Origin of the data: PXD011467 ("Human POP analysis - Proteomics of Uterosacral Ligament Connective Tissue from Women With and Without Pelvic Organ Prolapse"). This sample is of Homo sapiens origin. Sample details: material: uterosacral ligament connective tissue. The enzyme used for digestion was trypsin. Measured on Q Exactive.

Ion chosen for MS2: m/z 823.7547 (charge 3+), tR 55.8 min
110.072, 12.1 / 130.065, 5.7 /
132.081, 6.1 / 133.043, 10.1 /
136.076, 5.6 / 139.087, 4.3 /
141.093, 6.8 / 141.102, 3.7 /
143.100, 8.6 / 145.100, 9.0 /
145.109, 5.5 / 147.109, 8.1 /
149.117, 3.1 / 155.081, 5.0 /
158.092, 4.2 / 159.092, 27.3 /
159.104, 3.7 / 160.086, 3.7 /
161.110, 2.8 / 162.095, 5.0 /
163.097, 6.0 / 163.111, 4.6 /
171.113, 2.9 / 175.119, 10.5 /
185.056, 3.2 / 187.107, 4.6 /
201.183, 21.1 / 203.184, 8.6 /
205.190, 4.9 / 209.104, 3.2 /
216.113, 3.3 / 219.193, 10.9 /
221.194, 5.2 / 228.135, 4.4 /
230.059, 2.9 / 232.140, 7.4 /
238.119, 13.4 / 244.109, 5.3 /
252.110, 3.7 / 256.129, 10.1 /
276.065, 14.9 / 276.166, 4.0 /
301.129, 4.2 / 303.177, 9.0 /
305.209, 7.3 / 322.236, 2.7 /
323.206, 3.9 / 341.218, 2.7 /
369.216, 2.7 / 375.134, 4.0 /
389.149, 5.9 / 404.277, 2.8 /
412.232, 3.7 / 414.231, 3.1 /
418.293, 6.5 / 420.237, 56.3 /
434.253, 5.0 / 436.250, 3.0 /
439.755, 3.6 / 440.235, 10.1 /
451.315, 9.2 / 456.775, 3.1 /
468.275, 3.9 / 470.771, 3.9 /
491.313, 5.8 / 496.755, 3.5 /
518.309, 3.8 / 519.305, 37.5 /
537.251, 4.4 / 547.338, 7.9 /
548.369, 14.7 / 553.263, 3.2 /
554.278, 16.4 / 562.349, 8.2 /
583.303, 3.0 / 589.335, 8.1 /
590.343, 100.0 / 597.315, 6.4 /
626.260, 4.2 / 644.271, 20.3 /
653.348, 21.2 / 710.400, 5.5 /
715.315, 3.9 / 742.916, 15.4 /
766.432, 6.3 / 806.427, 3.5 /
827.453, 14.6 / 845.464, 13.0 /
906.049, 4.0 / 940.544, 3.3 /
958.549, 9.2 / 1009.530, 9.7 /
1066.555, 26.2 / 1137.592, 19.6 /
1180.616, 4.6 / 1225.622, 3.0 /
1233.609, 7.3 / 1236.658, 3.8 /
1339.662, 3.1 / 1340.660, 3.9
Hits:
* (+304.21)-DVAPGTLC(+57.02)DVAGWGIVNHAGR (confident)
Mods: an iTRAQ 8-plex tag on the N-terminus and carbamidomethylation on C8 | Elemental formula: C100[13C]7H169N32[15N]O32S | Calculated monoisotopic mass: 2468.2537 Da | Cleavages seen: 17 of 20 | Measured neutral mass: 2468.242 Da | Residues whose order the peaks leave open: P4-T6, C8-D9
Peak annotations: 110.07 imm(H) | 133.04 imm(C(cam)) | 155.08 internal PG | 158.09 y1-NH3 | 159.09 imm(W) | 171.11 internal VA | 175.12 y1 | 209.10 internal HA | 216.11 internal GW-CO | 228.14 internal VAG | 232.14 y2 | 238.12 internal PGT-H2O | 244.11 internal GW | 252.11 internal NH | 256.13 internal PGT | 276.07 internal C(+57.02)D | 301.13 internal GWG | 303.18 y3 | 369.22 internal PGTL | 375.13 internal C(+57.02)DV | 389.15 internal LC(+57.02)D | 412.23 y8++ | 420.24 b1 | 440.24 y4 | 491.31 a2 | 496.76 y9-NH3++ | 519.31 b2 | 537.25 y5-NH3 | 554.28 y5 | 562.35 a3 | 590.34 b3 | 644.27 internal PGTLC(+57.02)D | 653.35 y6 | 766.43 y7 | 806.43 y8-NH3 | 827.45 b6-H2O | 845.46 b6 | 940.54 b7-H2O | 958.55 b7 | 1009.53 y9 | 1066.56 y10 | 1137.59 y11 | 1233.61 b9 | 1236.66 y12